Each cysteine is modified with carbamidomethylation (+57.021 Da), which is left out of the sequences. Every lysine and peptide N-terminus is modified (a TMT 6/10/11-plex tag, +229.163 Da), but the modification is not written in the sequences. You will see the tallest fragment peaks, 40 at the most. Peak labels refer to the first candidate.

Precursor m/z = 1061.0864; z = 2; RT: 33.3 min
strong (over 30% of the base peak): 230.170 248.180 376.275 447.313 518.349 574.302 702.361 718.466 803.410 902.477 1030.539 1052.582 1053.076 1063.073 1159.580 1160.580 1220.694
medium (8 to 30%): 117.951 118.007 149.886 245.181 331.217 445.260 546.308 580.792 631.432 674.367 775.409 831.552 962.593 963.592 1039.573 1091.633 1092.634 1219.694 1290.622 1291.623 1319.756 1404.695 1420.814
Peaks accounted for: 376.275 is y1+ +K, 447.313 is y2+ +A, 518.349 is y3+ +A, 631.432 is y4+ +L, 718.466 is y5+ +S, 831.552 is y6+ +L, 962.593 is y7+ +M, 1091.633 is y8+ +E, 1219.694 is y9+ +Q, 331.217 is b1+ +T, 445.260 is b2+ +N, 574.302 is b3+ +E, 702.361 is b4+ +Q, 803.410 is b5+ +T, 902.477 is b6+ +V, 1030.539 is b7+ +Q, 1159.580 is b8+ +E, 1290.622 is b9+ +M, 546.308 is a3+, 674.367 is a4+, 775.409 is a5+, 230.170 is intact tag, 963.592 is y7+ iso1, 1160.580 is b8+ iso1
ID: TNEQTVQEMLSLAAK, probability 0.99
Mass error: +1.4 ppm; Intensity explained: 66%; Backbone bonds with an ion: 14 of 14; Measured neutral mass: 2120.158 Da

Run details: The sample material stems from Arabidopsis thaliana. Liquid nitrogen grinding, urea lysis, TCA precipitation, trypsin digestion, TMT 6-plex labelling, high pH RP-HPLC into 18 fractions, nanoLC-MS/MS on Q Exactive with EASY-nLC 1000. The digesting enzyme was trypsin. Instrument used: Q Exactive. Fragmentation used: HCD.